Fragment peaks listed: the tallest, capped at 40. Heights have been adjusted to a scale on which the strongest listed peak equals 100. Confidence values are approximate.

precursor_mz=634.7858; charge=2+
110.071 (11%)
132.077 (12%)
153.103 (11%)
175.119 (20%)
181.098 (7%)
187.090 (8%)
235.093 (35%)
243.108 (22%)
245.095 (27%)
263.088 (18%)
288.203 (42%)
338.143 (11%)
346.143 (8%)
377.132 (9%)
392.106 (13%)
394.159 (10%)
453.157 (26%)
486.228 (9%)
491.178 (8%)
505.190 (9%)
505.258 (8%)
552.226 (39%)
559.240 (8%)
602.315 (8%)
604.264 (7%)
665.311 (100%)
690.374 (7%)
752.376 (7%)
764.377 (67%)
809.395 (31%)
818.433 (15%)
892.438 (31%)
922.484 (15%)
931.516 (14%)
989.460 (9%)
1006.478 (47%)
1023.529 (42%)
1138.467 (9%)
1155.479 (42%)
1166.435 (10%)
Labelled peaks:
175.119 → y1
453.157 → y3
552.226 → y4
665.311 → y5
764.377 → y6
892.438 → y7
1006.478 → y8
1155.479 → y9
263.088 → b2
377.132 → b3
505.190 → b4
604.264 → b5
989.460 → y8-NH3
235.093 → a2
243.108 → int. NQ
392.106 → int. C[Methylthio]NQ
491.178 → int. C[Methylthio]NQV
Suggested sequence: IC[Methylthio]NQVLVC[Methylthio]ER
Certainty: confident, 99%
Theoretical neutral mass: 1267.5545 Da
Precursor mass error: +2.0 ppm
Bonds covered: 8 of 9
Order taken from the database: C8-E9
Probable second peptide in the scan: PM[Oxidation]TLGYWDIR (2+, m/z 634.31): b2 245.095, y2 288.203, b3 346.143, y5 752.376, y6 809.395, y8 1023.529

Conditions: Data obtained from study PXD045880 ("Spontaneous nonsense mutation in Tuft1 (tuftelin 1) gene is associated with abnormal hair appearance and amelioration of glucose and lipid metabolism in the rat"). Sampled organism(s): Rattus norvegicus. Recorded for this sample: strain: BXH6 recombinant inbred; material: liver; genotype: Tuft1 nonsense mutant. Protease for the digest: trypsin. Spectra were recorded on Orbitrap Exploris 480 using HCD fragmentation.